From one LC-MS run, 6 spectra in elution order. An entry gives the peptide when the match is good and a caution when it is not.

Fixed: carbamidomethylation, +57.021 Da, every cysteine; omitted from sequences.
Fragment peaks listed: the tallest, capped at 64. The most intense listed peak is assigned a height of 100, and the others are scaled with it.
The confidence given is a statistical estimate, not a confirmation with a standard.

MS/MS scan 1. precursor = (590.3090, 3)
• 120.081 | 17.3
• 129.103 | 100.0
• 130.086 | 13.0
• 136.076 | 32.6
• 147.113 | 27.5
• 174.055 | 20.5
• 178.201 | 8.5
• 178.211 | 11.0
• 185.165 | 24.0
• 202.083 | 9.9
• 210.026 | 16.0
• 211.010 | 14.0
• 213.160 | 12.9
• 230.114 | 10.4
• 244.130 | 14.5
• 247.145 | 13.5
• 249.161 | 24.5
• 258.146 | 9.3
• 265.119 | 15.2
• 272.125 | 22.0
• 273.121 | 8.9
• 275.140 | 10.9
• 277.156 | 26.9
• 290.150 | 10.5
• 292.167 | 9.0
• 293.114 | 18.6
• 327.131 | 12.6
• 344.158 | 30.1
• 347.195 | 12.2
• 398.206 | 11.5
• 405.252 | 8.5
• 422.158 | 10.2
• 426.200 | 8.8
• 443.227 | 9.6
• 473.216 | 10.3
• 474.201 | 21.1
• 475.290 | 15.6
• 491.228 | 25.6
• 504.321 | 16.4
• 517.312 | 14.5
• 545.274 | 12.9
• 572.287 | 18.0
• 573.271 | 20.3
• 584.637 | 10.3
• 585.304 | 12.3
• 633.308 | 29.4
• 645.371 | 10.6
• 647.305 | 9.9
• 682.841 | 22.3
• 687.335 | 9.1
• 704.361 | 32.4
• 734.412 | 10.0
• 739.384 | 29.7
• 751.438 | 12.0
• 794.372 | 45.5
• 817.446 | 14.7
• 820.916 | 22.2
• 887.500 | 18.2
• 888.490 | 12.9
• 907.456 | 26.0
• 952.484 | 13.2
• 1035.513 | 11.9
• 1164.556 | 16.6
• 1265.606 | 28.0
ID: KYLVTEW(diox)LNDKAEK (good)
Chemical formula: C80H125N19O26
Precursor mass error: +0.5 ppm
Bonds covered: 11 of 13
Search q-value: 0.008
Species: Homo sapiens
Peak labels: 129.103: y1-H2O; 136.076: Imm-Y; 704.361: y6; 739.384: y12^2; 633.308: y10^2; 1265.606: y10; 147.113: y1; 682.841: y11^2; 820.916: y13^2; 1164.556: y9; 504.321: b4; 475.290: y4; 817.446: y7; 952.484: b7; 130.086: y1-NH3; 347.195: y3; 1035.513: y8; 275.140: b2-NH3; 584.637: precursor-NH3^3; 734.412: b6; 258.146: y2-H2O; 687.335: y6-NH3; 292.167: b2; 405.252: b3

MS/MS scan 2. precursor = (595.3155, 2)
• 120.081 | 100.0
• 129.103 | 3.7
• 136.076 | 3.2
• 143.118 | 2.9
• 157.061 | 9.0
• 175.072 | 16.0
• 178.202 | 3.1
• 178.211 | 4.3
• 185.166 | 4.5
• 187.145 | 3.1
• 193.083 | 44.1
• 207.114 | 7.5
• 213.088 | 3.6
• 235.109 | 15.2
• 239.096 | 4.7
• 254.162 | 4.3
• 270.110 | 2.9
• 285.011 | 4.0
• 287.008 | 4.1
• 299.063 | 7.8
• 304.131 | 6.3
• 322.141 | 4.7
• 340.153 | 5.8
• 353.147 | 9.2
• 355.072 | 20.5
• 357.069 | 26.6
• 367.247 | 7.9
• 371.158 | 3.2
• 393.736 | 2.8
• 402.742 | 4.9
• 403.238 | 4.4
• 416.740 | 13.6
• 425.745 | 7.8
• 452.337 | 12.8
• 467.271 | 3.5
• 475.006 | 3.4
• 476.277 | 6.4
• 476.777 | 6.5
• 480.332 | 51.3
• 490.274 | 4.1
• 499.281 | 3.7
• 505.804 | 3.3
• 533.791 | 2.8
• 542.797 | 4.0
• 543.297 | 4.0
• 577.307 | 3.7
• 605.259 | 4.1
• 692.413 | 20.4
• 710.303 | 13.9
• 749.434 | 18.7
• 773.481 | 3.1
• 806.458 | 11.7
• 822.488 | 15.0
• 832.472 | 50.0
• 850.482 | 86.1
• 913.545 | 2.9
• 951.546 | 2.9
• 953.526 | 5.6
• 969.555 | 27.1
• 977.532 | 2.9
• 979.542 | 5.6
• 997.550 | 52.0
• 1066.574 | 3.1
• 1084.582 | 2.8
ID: RPLLPDGTFSS (firm)
Chemical formula: C53H84N14O17
Precursor mass error: +2.1 ppm
Bonds covered: 8 of 10
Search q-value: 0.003
Species: Homo sapiens
Cleavage: one end was not made by the enzyme
Peak labels: 120.081: Imm-F; 850.482: b8; 997.550: b9; 480.332: b4; 832.472: b8-H2O; 193.083: y2; 969.555: a9; 692.413: b6; 749.434: b7; 175.072: y2-H2O; 235.109: FS internal; 822.488: a8; 710.303: y7; 416.740: b8-H2O^2; 452.337: a4; 367.247: b3; 425.745: b8^2; 207.114: FS-CO internal; 340.153: y3; 979.542: b9-H2O; 322.141: y3-H2O; 254.162: b2; 605.259: PDGTFS internal; 490.274: b9-H2O^2; 543.297: b10^2 isotope; 542.797: b10^2; 499.281: b9^2; 213.088: PD internal; 371.158: PDGT internal; 1066.574: b10-H2O; 270.110: PDG internal; 1084.582: b10; 533.791: b10-H2O^2

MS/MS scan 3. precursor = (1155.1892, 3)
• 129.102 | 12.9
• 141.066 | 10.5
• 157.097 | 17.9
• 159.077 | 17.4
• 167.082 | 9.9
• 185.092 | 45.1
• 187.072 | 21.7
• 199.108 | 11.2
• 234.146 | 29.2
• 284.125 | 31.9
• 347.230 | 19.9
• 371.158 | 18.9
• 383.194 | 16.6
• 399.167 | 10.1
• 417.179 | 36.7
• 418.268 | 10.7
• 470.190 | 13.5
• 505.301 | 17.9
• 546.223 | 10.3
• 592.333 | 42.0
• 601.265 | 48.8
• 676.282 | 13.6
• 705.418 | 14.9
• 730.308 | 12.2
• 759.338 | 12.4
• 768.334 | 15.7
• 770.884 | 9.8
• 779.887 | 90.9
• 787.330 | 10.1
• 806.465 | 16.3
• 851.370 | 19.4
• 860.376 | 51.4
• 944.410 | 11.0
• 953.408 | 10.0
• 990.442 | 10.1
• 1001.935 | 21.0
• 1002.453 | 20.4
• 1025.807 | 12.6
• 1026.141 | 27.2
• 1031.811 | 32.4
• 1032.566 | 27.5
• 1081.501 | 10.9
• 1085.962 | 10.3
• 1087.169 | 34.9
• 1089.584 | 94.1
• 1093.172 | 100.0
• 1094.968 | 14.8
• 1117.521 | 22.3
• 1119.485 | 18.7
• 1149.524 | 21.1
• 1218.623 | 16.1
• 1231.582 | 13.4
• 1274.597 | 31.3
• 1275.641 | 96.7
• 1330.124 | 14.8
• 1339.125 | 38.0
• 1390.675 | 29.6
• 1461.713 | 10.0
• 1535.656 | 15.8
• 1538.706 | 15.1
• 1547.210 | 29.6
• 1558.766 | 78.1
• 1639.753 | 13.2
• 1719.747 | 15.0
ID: GEPSPTW(diox)ESNITEKDSDPADGEGPETLSSALSK (good)
Chemical formula: C144H223N37O62
Precursor mass error: +0.7 ppm
Bonds covered: 20 of 32
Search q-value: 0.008
Species: Homo sapiens
Peak labels: 1093.172: y31^3; 1275.641: y13; 1089.584: y11; 779.887: y16^2; 1558.766: y16; 601.265: PSPTW(diox) internal; 185.092: PS internal; 592.333: y6; 1339.125: y26^2; 417.179: PTW(diox) internal; 284.125: b3; 1274.597: y25^2; 1547.210: y29^2; 1390.675: y14; 234.146: y2; 1032.566: y10; 1117.521: y22^2; 187.072: b2; 1149.524: precursor-NH3^3; 1001.935: b18^2; 347.230: y3; 371.158: b4; 505.301: y5; 157.097: PS-CO internal; 159.077: a2; 383.194: PSPT internal; 806.465: y8; 1218.623: y12; 1538.706: y29-NH3^2; 705.418: y7; 1094.968: b20^2; 1330.124: y26-H2O^2; 470.190: PADGE internal; 129.102: y1-H2O; 759.338: a7; 730.308: PSPTW(diox)E internal; 199.108: PT internal; 944.410: b17-H2O^2; 418.268: y4; 1085.962: b20-H2O^2; 546.223: PTW(diox)E internal; 399.167: PTW(diox)-H2O internal; 787.330: b7; 953.408: b17^2; 1461.713: y15; 167.082: PS-H2O internal; 770.884: y16-H2O^2

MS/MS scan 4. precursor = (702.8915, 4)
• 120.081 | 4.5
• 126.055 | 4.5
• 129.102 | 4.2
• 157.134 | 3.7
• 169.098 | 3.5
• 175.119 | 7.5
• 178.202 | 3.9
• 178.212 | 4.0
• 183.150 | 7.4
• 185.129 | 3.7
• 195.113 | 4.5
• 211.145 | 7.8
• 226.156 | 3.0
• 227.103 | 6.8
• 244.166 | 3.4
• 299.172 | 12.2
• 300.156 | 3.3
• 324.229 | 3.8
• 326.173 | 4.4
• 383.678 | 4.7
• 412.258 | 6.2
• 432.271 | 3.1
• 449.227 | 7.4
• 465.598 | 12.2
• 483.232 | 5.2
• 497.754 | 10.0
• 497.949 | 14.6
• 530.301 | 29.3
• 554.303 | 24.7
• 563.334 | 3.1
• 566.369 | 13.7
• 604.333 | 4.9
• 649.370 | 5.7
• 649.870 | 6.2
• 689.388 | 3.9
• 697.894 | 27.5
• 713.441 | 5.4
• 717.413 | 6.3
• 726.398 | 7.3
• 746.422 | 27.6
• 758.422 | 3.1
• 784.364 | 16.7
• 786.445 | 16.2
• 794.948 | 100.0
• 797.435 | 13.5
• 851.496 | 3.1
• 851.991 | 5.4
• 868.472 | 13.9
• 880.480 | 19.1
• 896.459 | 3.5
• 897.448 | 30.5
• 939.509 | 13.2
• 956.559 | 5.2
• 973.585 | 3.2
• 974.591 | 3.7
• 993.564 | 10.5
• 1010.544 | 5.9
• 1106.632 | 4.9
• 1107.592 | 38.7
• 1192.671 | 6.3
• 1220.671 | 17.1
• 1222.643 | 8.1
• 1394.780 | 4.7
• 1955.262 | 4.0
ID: RNPN(deam)ATELPLLPPPPSLPTIGAETRR (tentative); alternatively RN(deam)PNATELPLLPPPPSLPTIGAETRR (speculative)
Species: Homo sapiens
Peak labels under the best match: 794.948: y15^2; 1107.592: b10; 897.448: b8; 530.301: y15^3; 746.422: y14^2; 697.894: y13^2; 1220.671: b11; 784.364: b7; 497.949: y14^3; 465.598: y13^3; 497.754: b9^2; 211.145: LP internal; 175.119: y1; 183.150: LP-CO internal; 449.227: b8^2; 1192.671: a11; 649.870: y12^2 isotope; 649.370: y12^2; 851.991: y16^2 isotope; 956.559: y18^2; 483.232: b4; 1394.780: y13; 383.678: b7-H2O^2; 195.113: PP internal; 689.388: y13-NH3^2; 324.229: LPL internal; 432.271: y3; 851.496: y16^2

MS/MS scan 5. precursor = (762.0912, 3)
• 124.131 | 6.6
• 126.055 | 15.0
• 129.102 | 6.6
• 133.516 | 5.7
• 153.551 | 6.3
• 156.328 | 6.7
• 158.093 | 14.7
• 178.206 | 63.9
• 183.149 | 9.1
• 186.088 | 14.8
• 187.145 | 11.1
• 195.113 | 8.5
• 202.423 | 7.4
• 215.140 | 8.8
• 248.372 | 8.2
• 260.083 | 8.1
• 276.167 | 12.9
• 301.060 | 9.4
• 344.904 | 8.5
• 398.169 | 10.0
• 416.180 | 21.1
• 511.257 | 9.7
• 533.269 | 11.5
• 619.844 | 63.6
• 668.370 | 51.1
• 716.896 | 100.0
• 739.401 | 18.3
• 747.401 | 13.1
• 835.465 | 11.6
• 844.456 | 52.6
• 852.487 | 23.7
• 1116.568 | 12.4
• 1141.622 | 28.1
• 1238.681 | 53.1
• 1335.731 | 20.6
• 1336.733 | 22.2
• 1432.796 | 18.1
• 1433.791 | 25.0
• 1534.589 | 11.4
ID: NATELPLLPPPPSLPTIGAETR (firm)
Chemical formula: C103H170N26O32
Precursor mass error: +1.9 ppm
Bonds covered: 11 of 21
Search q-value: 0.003
Species: Homo sapiens
Cleavage: one end was not made by the enzyme
Peak labels: 716.896: y14^2; 619.844: y12^2; 1238.681: y12; 844.456: y8; 668.370: y13^2; 1141.622: y11; 1433.791: y14 isotope; 852.487: b8; 1336.733: y13 isotope; 416.180: b4; 1335.731: y13; 739.401: b7; 1432.796: y14; 186.088: b2; 158.093: a2; 747.401: y7; 276.167: y2; 835.465: b8-NH3; 533.269: y5; 187.145: TI-CO internal; 398.169: b4-H2O; 511.257: b5-H2O; 215.140: TI internal; 195.113: PP internal

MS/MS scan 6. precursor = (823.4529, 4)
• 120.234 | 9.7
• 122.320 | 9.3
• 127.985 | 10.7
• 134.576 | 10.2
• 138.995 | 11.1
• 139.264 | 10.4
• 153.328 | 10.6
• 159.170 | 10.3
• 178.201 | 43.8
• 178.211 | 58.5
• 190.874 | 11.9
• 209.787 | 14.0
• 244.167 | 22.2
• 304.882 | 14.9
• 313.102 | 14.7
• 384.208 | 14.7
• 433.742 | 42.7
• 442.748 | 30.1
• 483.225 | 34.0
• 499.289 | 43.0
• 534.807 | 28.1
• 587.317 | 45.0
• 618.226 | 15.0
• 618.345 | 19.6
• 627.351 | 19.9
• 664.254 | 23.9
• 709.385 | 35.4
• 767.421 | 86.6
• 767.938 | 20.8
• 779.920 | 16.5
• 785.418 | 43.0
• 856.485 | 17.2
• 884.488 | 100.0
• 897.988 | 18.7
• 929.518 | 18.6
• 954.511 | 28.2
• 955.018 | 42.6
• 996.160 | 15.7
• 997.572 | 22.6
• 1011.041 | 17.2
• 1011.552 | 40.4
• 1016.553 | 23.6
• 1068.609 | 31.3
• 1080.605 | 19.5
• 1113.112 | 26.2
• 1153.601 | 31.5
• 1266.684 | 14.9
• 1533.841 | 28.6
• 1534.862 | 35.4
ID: RITTDPTVLATTLNM(ox)LPGLIHSPLICTTPK (good)
Chemical formula: C145H248N38O44S2
Precursor mass error: +1.4 ppm
Bonds covered: 13 of 29
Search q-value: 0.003
Species: Homo sapiens
Cleavage: one end was not made by the enzyme
Peak labels: 884.488: b8; 767.421: y14^2; 587.317: b5; 785.418: b7; 499.289: b9^2; 433.742: b8-H2O^2; 955.018: y17^2 isotope; 1011.552: y18^2 isotope; 1153.601: y10; 1068.609: b10; 442.748: b8^2; 1533.841: y14; 954.511: y17^2; 534.807: b10^2; 1016.553: y9; 997.572: b9; 244.167: y2; 627.351: b12-NH3^2; 929.518: y8; 1011.041: y18^2; 1266.684: y11; 384.208: b7-H2O^2

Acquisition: Source organism: Homo sapiens. The study asks how SETD5 drives stemness of colorectal cancer cells and whether it mediates OGT-catalyzed O-GlcNAcylation of RNA polymerase II. For mass spectrometry, Flag-tagged SETD5 was expressed in HEK293T cells together with OGT under OGA inhibitor (Thiamet-G) treatment, immunoprecipitated, and gel-digested to map its O-GlcNAcylation sites. Anti-FLAG immunoprecipitation of SETD5, SDS-PAGE band excision, in-gel tryptic digestion; nanoLC C18 on an Orbitrap Fusion Lumos with HCD and oxonium-ion-triggered EThcD, data-dependent acquisition. Recorded for this sample: material: cells; genotype: overexpression of Flag-tagged SETD5 and OGT; treatment: Thiamet-G (OGA inhibitor); extract: anti-FLAG immunoprecipitation, SETD5 gel band in-gel tryptic digest. Peptides were generated by digestion with trypsin. Recorded with HCD fragmentation (instrument: Orbitrap Fusion Lumos).